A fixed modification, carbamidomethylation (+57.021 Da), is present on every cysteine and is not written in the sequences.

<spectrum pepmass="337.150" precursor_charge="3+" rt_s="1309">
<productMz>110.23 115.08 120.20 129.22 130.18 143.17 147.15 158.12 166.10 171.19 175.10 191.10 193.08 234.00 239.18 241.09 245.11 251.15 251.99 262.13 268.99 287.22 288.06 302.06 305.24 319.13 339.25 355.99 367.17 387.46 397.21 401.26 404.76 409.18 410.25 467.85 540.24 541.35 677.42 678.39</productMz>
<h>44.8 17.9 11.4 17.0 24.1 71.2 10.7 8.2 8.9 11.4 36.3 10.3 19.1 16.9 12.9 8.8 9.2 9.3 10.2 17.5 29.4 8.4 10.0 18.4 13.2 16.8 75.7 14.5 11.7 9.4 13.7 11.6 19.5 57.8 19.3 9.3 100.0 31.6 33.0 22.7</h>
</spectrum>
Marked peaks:
110.23	Imm-H
115.08	b_2
120.20	Imm-F
158.12	y_1-NH3 or b_4-H2O++
175.10	y_1
245.11	y_2-NH3
262.13	y_2
339.25	y_5++
404.76	y_6++
409.18	y_3
410.25	y_3 M+1
540.24	y_4
541.35	y_4 M+1
677.42	y_5
Possible sequences:
- GGSMHMFSR [firm]
Chemical formula: C41H64N14O12S2
Calculated mass: 1008.4270 Da
Explained intensity: 53%
Bonds covered: 7 of 8
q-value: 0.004
Taxon: Methylorubrum extorquens
Neutral mass: 1008.428 Da
Residues whose order the peaks leave open: none

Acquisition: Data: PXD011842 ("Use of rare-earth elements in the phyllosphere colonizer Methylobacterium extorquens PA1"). Sample: Methylorubrum extorquens PA1. Experimental condition: strain: PA1; material: bacterial cells; setting: in planta (Arabidopsis thaliana phyllosphere). The digest was prepared with trypsin. Precursors were fragmented using HCD; instrument: Orbitrap Fusion. Fragments were measured at unit resolution, so match them within 0.5 m/z.